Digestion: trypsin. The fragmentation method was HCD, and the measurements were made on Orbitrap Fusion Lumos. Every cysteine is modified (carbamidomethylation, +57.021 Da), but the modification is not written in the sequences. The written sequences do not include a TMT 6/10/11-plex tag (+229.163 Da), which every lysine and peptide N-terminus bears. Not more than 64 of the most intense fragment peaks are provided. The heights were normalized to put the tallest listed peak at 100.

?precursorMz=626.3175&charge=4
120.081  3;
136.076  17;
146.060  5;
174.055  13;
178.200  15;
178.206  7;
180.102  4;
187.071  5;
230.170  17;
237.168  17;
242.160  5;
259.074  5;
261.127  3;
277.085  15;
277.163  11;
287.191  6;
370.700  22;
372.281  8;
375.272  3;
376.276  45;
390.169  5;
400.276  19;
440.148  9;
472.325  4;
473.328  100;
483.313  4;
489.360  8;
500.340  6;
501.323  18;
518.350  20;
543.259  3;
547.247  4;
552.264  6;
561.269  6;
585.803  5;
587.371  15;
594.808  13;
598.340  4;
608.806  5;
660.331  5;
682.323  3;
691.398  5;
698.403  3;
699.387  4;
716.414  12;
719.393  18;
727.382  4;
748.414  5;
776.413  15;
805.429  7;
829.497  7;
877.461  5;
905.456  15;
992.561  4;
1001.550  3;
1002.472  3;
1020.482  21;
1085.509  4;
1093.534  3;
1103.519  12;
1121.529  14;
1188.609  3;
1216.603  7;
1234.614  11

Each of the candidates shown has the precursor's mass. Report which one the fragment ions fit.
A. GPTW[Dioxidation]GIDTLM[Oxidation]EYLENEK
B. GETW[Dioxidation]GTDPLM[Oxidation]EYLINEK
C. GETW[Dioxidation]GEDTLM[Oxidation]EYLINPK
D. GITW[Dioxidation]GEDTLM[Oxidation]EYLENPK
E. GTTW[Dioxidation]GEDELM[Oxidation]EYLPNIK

D - GITW[Dioxidation]GEDTLM[Oxidation]EYLENPK.

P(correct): 0.90
Assigned peaks:
y1 376.28
y2 473.33
y2++ 237.17
y3 587.37
y4 716.41
y5 829.50
y6 992.56
b1 287.19
b2 400.28
b3 501.32
b4 719.39
b5 776.41
b6 905.46
b7 1020.48
b8 1121.53
b9 1234.61
y4-H2O 698.40
y4-NH3 699.39
b3-H2O 483.31
b7-H2O 1002.47
b8-H2O 1103.52
b9-H2O 1216.60
a2 372.28
a4 691.40
a5 748.41
a6 877.46
a8 1093.53
internal GE 187.07
internal M[Oxidation]E-H2O 259.07
internal LM[Oxidation] 261.13
internal M[Oxidation]E 277.09
internal LM[Oxidation]E 390.17
internal M[Oxidation]EY 440.15
immonium Y 136.08
intact tag 230.17